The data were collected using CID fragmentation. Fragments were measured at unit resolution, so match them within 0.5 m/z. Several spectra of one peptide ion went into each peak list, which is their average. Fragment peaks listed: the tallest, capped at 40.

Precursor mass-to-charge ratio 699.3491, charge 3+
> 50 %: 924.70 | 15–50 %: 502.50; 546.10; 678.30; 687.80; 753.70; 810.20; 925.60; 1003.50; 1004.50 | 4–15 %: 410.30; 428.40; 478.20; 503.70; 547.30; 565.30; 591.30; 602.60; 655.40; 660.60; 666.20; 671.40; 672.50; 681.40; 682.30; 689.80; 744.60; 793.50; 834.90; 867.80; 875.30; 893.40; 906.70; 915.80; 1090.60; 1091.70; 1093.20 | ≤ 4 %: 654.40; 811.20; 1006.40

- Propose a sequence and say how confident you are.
  TM[Oxidation]NDLSSQLSPLDLHPSPK
Est. probability: 99%

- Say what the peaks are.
  410.30 = y4-H2O; 428.40 = y4; 478.20 = b4; 502.50 = y9²⁺; 546.10 = y10²⁺; 565.30 = y5; 591.30 = b5; 602.60 = y11²⁺; 678.30 = b6; 753.70 = y14²⁺; 793.50 = y7; 810.20 = y15²⁺; 834.90 = b15²⁺; 867.80 = y16²⁺; 893.40 = b8; 924.70 = y17²⁺; 1003.50 = y9; 1004.50 = y9 isotope; 1006.40 = b9; 1090.60 = y10; 1091.70 = y10 isotope

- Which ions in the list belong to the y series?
  y4, y5, y7, y9, y10, y11, y14, y15, y16 and y17.

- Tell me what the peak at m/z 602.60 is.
  m/z 602.60 represents y11²⁺, namely the last 11 residues (LSPLDLHPSPK), charge 2+.

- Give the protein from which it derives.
  Utrophin (Utrn, G3V7L1), residues 2738 to 2756.

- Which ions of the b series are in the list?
  b4, b5, b6, b8, b9 and b15.